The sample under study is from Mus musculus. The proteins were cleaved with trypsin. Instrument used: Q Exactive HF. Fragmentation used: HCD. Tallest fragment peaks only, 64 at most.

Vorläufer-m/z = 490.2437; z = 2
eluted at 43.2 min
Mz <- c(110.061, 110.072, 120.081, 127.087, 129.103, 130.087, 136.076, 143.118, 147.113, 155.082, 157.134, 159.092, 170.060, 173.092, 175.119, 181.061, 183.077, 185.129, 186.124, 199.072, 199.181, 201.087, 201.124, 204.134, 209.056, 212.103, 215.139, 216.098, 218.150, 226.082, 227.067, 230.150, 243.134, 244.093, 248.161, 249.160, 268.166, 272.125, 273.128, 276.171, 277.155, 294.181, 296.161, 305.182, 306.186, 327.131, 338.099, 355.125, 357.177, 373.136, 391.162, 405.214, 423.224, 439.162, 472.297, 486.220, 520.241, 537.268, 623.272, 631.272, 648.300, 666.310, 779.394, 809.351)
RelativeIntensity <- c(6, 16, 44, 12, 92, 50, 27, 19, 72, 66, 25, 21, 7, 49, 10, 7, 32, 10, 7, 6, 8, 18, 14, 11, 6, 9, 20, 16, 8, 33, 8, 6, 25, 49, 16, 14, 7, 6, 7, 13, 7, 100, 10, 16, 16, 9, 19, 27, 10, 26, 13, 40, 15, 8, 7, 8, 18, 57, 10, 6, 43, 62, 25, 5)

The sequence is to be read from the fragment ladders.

The precursor ion at m/z 490.2437 carries charge 2+, so its neutral mass is 978.473 Da.

y series, reading in from the C-terminus, initial value water plus a proton (19.018):
y1 147.113: +128.095 = K
y2 294.181: +147.068 = F
y3 423.224: +129.043 = E
y4 537.268: +114.044 = N
y5 666.310: +129.042 = E
y6 779.394: +113.084 = L/I
Last y ion to whole peptide (MH+): 200.09 = tentatively A + E, order unknown

These singly charged ions give only part of the sequence: <200.09>LENEFK. Leu and Ile weigh the same, so both are written L.

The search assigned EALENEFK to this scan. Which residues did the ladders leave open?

200.09 = EA (calculated 200.080)
Whole peptide: calculated 978.466 Da, measured 978.473.

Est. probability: 99%
Annotated peaks: 120.081 imm(F); 129.103 y1-H2O; 130.087 y1-NH3; 147.113 y1; 157.134 int AL-CO; 173.092 a2; 183.077 b2-H2O; 185.129 int AL; 201.087 b2; 215.139 int LE-CO; 216.098 int EN-CO; 226.082 int EN-H2O; 243.134 int LE; 244.093 int EN; 276.171 y2-H2O; 277.155 y2-NH3; 294.181 y2; 296.161 b3-H2O; 355.125 int ENE-H2O; 357.177 int LEN; 373.136 int ENE; 391.162 int NEF; 405.214 y3-H2O; 423.224 y3; 486.220 int LENE; 520.241 y4-NH3; 537.268 y4; 648.300 y5-H2O; 666.310 y5; 779.394 y6